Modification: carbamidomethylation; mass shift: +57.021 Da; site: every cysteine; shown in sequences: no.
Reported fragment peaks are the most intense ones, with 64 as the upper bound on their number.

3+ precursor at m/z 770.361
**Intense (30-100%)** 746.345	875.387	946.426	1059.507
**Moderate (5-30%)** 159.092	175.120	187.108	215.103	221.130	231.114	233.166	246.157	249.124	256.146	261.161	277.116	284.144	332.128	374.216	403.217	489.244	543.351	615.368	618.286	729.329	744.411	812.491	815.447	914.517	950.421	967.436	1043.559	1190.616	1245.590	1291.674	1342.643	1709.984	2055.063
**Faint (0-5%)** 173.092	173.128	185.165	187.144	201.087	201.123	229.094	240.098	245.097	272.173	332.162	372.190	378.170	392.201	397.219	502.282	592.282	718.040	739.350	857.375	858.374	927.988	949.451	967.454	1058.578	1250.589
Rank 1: LFMEAFNNPWLAEQEDQAR
How sure: very strong, 99%
Runners-up: none close
Mods: none | Chemical formula: C103H149N27O32S | Bonds covered: 15 of 18
Ions assigned: 159.092 -> immonium W, 173.092 -> int EA-CO, 175.120 -> y1, 201.087 -> int EA, 229.094 -> int NN, 233.166 -> a2, 246.157 -> y2, 261.161 -> b2, 332.128 -> int MEA, 374.216 -> y3, 392.201 -> b3, 489.244 -> y4, 592.282 -> b5, 618.286 -> y5, 739.350 -> b6, 746.345 -> y6, 857.375 -> y7-H2O, 858.374 -> y7-H2O isotope, 875.387 -> y7, 946.426 -> y8, 967.436 -> b8, 1059.507 -> y9, 1245.590 -> y10, 1342.643 -> y11

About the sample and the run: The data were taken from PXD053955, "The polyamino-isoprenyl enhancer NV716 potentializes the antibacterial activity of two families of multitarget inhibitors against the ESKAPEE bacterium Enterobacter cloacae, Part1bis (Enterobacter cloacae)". Sampled organism(s): Enterobacter cloacae. Conditions of this sample: strain: ATCC 23355; material: cell lysate; extract: streptavidin enrichment of click-labelled proteins. Protein cleavage by trypsin. Spectra from Q Exactive Plus. Processing: isotope clusters collapsed and converted to charge 1; other peaks left as measured.